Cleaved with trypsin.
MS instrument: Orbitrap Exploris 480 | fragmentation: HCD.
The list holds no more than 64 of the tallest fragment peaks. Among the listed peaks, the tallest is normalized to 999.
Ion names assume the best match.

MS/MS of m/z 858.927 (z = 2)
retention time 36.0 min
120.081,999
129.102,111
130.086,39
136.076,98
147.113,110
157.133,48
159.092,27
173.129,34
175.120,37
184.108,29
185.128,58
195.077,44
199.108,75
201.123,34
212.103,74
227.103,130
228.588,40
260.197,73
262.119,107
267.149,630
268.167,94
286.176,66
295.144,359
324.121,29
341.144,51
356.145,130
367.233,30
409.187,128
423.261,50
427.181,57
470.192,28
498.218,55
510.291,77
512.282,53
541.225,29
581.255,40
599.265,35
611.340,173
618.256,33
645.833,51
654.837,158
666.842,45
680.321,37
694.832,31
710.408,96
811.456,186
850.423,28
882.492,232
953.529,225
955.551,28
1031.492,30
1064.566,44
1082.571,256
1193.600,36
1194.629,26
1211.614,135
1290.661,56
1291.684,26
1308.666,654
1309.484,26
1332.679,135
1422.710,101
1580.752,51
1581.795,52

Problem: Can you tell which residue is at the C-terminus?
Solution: That is lysine (K).

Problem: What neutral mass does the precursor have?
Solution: It is 1715.839 Da, since (m/z − 1.00728) × 2 gives that value.

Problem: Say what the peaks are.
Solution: 120.081 = imm(F); 129.102 = y1-H2O; 130.086 = y1-NH3; 136.076 = imm(Y); 147.113 = y1; 173.129 = internal TV-CO; 184.108 = internal NP-CO; 199.108 = internal PE-CO; 201.123 = internal TV; 212.103 = internal NP; 227.103 = internal PE; 260.197 = y2; 262.119 = internal FN; 267.149 = a2; 295.144 = b2; 341.144 = internal NPE; 356.145 = internal PEE; 409.187 = b3; 423.261 = y3; 427.181 = internal PEEA; 498.218 = internal PEEAA; 510.291 = y4; 599.265 = internal PEEAAT; 611.340 = y5; 618.256 = b5-NH3; 645.833 = y12-H2O^2+; 654.837 = y12^2+; 710.408 = y6; 811.456 = y7; 882.492 = y8; 953.529 = y9; 1064.566 = y10-H2O; 1082.571 = y10; 1193.600 = y11-H2O; 1211.614 = y11; 1290.661 = y12-H2O; 1308.666 = y12; 1422.710 = y13

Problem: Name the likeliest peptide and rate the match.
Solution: FFNPEEAATVTSYLK, probability 99%

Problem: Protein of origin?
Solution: Helicase MOV-10 (MOV10, Q9HCE1), residues 794 to 808.

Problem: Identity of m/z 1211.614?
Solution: The ion observed at m/z 1211.614 is y11. It represents the last 11 residues (EEAATVTSYLK), charge 1+.